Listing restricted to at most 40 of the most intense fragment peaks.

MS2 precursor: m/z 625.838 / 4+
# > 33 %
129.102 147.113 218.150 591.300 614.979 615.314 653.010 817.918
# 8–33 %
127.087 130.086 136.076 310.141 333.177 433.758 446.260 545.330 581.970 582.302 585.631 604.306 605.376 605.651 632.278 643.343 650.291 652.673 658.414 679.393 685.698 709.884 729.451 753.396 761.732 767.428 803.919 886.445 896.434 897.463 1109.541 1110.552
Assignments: y1 +K (147.11), y2 +A (218.15), y3 +D (333.18), y4 +I (446.26), y5 +V (545.33), y6 +L (658.41), y7 +A (729.45), y8^2 +H (433.76), b11^2 (709.88), b12^2 +S (753.40), b13^2 +E (817.92), b14^2 +H (886.45), b14^3 (591.30), b15^3 +A (614.98), b16^3 +L (652.67), b17^3 +V (685.70), b19^3 +ID (761.73), y1-H2O (129.10), y1-NH3 (130.09), immonium Y (136.08), b15^3 isotope (615.31), b16^3 isotope (653.01)
Peptide call: (carb)-ALRRVYPQVYESEHALVIDAK
Estimated probability: 0.75
Neutral mass: 2499.323 Da

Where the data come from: This one is from Trichoplusia ni. Sample conditions: strain: High Five cells; material: purified recombinant human UBR4/KCMF1/CALM1 complex with copurified insect proteins; extract: HisTrap affinity and size-exclusion purification. Digest: trypsin. Acquired on Orbitrap Exploris 480 with HCD.